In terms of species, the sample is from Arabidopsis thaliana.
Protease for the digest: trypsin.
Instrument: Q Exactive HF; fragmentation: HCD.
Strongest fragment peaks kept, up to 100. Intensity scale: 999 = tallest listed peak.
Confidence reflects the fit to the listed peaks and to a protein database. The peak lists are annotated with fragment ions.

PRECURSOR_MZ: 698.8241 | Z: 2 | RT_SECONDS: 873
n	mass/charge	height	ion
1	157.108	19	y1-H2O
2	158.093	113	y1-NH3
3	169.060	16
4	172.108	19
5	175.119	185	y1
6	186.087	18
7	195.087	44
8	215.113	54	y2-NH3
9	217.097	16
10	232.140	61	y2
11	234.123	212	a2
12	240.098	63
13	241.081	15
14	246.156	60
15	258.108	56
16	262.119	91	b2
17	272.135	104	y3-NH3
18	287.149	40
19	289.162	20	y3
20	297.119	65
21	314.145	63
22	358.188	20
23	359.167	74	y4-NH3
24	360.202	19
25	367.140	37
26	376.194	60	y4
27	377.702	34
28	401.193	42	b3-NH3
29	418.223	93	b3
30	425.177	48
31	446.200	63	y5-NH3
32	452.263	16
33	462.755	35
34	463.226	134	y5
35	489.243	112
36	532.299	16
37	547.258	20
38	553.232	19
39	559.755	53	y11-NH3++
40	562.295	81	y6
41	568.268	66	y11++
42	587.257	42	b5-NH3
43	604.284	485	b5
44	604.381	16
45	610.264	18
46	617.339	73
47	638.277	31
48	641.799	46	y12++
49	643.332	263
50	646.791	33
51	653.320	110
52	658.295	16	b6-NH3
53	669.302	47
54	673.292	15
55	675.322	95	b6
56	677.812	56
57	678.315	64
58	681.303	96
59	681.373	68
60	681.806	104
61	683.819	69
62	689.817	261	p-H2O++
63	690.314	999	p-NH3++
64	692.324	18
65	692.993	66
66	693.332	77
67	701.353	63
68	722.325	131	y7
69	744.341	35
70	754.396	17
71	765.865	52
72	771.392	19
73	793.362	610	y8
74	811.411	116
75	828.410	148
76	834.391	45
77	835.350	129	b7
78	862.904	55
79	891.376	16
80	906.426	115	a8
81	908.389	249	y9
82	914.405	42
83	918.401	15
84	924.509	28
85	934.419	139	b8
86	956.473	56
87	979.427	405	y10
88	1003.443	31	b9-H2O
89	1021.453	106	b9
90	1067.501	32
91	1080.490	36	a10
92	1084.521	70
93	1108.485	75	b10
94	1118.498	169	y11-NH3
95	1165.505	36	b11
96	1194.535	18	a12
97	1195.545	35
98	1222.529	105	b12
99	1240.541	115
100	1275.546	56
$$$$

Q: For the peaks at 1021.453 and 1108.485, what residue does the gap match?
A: That is a gap of 87.032, so it matches serine (S) (residue mass 87.032).

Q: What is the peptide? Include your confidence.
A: NFRADAC(+57.02)VSSGGR (prob. 0.99)
Probable co-eluting peptide: EQLGHEGYQEIGHKGGEAR [z=3] - y2 at 246.156; b2 at 258.108; y5 at 489.243; y6 at 617.339; y7 at 754.396; b8 at 914.405